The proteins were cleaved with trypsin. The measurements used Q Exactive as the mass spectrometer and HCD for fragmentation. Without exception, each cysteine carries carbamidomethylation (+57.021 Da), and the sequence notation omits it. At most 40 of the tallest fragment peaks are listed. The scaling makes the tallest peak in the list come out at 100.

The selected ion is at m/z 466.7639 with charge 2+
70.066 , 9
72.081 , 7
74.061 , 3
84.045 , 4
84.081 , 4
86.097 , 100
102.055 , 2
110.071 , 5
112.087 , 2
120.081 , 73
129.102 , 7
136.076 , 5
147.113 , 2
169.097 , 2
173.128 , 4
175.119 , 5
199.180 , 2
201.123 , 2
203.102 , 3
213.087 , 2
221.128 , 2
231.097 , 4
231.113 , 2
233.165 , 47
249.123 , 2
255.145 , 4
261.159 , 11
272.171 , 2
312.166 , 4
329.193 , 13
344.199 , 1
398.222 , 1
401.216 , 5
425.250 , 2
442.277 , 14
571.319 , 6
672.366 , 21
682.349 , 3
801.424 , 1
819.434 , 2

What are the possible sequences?
LFTELGPR
Confidence: 0.99
Lower-ranked matches: nothing close

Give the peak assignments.
175.119 is y1, 272.171 is y2, 329.193 is y3, 442.277 is y4, 571.319 is y5, 672.366 is y6, 819.434 is y7, 261.159 is b2, 255.145 is y2-NH3, 312.166 is y3-NH3, 425.250 is y4-NH3, 801.424 is y7-H2O, 401.216 is y7-H2O²⁺, 344.199 is b3-H2O, 233.165 is a2, 203.102 is int(TE-CO), 213.087 is int(TE-H2O), 221.128 is int(FT-CO), 231.097 is int(TE), 231.113 is int(FT-H2O), 249.123 is int(FT), 70.066 is imm P, 74.061 is imm T, 84.045 is imm E-H2O, 86.097 is imm L/I, 102.055 is imm E, 112.087 is imm R-NH3, 120.081 is imm F

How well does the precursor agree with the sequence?
m/z (calc) = 466.7636; error = +0.6 ppm.

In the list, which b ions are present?
b2.